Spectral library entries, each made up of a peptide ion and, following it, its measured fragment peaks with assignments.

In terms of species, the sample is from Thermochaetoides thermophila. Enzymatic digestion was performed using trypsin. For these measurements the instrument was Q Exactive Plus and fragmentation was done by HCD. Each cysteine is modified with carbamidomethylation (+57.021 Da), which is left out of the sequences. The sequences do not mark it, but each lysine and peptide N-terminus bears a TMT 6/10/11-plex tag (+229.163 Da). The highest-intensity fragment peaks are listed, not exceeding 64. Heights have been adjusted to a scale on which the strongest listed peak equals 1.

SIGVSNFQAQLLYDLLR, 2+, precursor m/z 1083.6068
(120.400, 0.205),(120.406, 0.080),(120.456, 0.278),(120.461, 0.109),(120.511, 0.182)
(120.517, 0.067),(158.092, 0.050) [y1-NH3],(173.149, 0.088),(173.468, 0.269),(175.118, 0.543) [y1]
(186.152, 0.053),(230.169, 0.666) [cleaved tag],(271.176, 0.094) [y2-NH3],(288.202, 0.082) [y2],(289.206, 0.184) [a1]
(317.201, 0.864) [b1],(392.180, 0.096) [LYD internal],(401.286, 1.000) [y3],(412.275, 0.057) [b2-H2O],(430.285, 0.474) [b2]
(467.761, 0.113),(487.306, 0.686) [b3],(499.287, 0.050) [y4-NH3],(505.265, 0.053) [LLYD internal],(516.312, 0.178) [y4]
(531.791, 0.081),(558.380, 0.281) [a4],(567.309, 0.178),(586.375, 0.686) [b4],(631.340, 0.068)
(673.407, 0.308) [b5],(679.376, 0.225) [y5],(687.880, 0.139),(759.453, 0.055) [a6],(769.438, 0.052) [b6-H2O]
(787.450, 0.443) [b6],(792.459, 0.222) [y6],(905.544, 0.132) [y7],(906.533, 0.196),(934.516, 0.305) [b7]
(951.541, 0.059),(1016.579, 0.053) [y8-NH3],(1033.601, 0.174) [y8],(1061.599, 0.042),(1062.577, 0.462) [b8]
(1066.098, 0.050),(1066.588, 0.110),(1068.607, 0.058),(1069.099, 0.095),(1074.601, 0.304) [prec-H2O(2+)]
(1075.098, 0.810) [prec-NH3(2+)],(1104.639, 0.322) [y9],(1133.613, 0.292) [b9],(1215.673, 0.043) [y10-NH3],(1232.697, 0.249) [y10]
(1261.669, 0.306) [b10],(1374.757, 0.173) [b11],(1379.768, 0.181) [y11],(1487.838, 0.126) [b12],(1493.808, 0.165) [y12]
(1580.839, 0.336) [y13],(1679.901, 0.046) [y14],(1736.928, 0.124) [y15],(1765.925, 0.043) [b14]
P(correct): 99%